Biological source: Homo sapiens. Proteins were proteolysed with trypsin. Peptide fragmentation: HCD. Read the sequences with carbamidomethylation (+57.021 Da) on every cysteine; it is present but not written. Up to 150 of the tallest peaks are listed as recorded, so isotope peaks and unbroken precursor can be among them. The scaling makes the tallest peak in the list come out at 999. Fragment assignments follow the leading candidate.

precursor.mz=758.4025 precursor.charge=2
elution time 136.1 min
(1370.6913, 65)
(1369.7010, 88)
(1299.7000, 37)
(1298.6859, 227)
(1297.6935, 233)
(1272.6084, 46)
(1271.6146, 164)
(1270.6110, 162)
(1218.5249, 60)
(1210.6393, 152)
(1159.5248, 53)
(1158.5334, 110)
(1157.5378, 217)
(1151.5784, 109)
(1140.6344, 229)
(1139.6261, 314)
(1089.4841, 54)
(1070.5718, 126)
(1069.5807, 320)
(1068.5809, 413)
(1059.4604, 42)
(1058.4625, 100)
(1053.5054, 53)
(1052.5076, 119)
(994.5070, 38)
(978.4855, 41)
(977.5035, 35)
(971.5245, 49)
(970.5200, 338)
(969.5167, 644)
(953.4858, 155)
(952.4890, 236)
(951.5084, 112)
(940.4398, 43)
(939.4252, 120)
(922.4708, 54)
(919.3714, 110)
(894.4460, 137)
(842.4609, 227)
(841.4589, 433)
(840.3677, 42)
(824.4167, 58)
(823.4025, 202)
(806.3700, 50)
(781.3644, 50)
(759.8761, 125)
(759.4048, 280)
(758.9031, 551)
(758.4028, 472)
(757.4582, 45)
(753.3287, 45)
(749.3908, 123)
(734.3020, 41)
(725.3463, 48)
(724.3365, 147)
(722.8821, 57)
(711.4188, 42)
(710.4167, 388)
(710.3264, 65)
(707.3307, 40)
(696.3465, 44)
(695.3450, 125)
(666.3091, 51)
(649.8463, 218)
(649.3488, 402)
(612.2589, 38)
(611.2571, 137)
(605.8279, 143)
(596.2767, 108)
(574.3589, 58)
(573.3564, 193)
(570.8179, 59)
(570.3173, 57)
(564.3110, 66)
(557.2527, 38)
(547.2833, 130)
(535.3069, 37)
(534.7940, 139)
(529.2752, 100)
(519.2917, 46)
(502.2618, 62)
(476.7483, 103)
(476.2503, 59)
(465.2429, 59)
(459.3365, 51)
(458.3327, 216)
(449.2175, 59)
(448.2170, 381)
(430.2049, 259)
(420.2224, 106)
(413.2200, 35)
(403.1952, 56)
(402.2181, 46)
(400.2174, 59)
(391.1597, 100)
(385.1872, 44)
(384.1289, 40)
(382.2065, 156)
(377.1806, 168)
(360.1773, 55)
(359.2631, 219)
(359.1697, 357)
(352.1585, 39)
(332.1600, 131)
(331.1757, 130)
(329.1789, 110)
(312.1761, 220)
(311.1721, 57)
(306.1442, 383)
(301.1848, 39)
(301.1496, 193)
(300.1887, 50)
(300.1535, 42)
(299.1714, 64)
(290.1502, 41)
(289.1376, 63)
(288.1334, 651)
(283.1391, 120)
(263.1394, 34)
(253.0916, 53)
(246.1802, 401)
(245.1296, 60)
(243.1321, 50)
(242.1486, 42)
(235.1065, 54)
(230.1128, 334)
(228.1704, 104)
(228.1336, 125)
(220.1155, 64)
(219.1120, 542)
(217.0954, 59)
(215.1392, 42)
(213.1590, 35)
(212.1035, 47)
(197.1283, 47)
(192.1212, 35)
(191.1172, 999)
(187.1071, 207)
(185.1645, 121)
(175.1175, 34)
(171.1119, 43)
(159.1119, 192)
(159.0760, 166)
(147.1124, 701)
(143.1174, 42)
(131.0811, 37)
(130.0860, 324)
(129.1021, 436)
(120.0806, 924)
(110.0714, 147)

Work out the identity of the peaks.
147.1124 y1 +K, 246.1802 y2 +V, 359.2631 y3 +L, 458.3327 y4 +V, 573.3564 y5 +D, 710.4167 y6 +H, 841.4589 y7 +M, 969.5167 y8 +Q, 1068.5809 y9 +V, 534.7940 y9^2, 1139.6261 y10 +A, 570.3173 y10^2, 605.8279 y11^2 +A, 1297.6935 y12 +S, 649.3488 y12^2, 722.8821 y13^2 +F, 219.1120 b2 +AF, 306.1442 b3 +S, 377.1806 b4 +A, 448.2170 b5 +A, 547.2833 b6 +V, 1058.4625 b10, 1157.5378 b11 +V, 1270.6110 b12 +L, 1369.7010 b13 +V, 129.1021 y1-H2O, 130.0860 y1-NH3, 228.1704 y2-H2O, 951.5084 y8-H2O, 952.4890 y8-NH3, 476.2503 y8-H2O^2, 476.7483 y8-NH3^2, 288.1334 b3-H2O, 359.1697 b4-H2O, 430.2049 b5-H2O, 529.2752 b6-H2O, 191.1172 a2, 420.2224 a5, 519.2917 a6, 749.3908 precursor-H2O^2, 758.4028 precursor^2, 131.0811 internal-SA-CO, 143.1174 internal-AV-CO, 159.0760 internal-SA, 171.1119 internal-AV, 185.1645 internal-VL-CO, 212.1035 internal-SAA-H2O, 213.1590 internal-VL, 217.0954 internal-FS-H2O, 228.1336 internal-VQ, 230.1128 internal-SAA, 235.1065 internal-FS, 242.1486 internal-AAV, 253.0916 internal-HD, 299.1714 internal-AVQ, 329.1789 internal-SAAV, 352.1585 internal-HDV, 384.1289 internal-MHD, 465.2429 internal-HDVL, 110.0714 imm(H), 120.0806 imm(F), 192.1212 a2+i, 220.1155 b2+i, 289.1376 b3-H2O+i, 449.2175 b5+i, 459.3365 y4+i, 570.8179 y10^2+i, 574.3589 y5+i, 649.8463 y12^2+i, 711.4188 y6+i, 758.9031 precursor^2+i, 759.4048 precursor^2+2i, 842.4609 y7+i, 953.4858 y8-NH3+i, 970.5200 y8+i, 971.5245 y8+2i, 1059.4604 b10+i, 1069.5807 y9+i, 1140.6344 y10+i, 1158.5334 b11+i, 1271.6146 b12+i, 1272.6084 b12+2i, 1298.6859 y12+i, 1299.7000 y12+2i

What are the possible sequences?
AFSAAVQMHDVLVK (99%)

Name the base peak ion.
That peak, m/z 191.1172, is a2: the first 2 residues (AF), charge 1+, minus CO.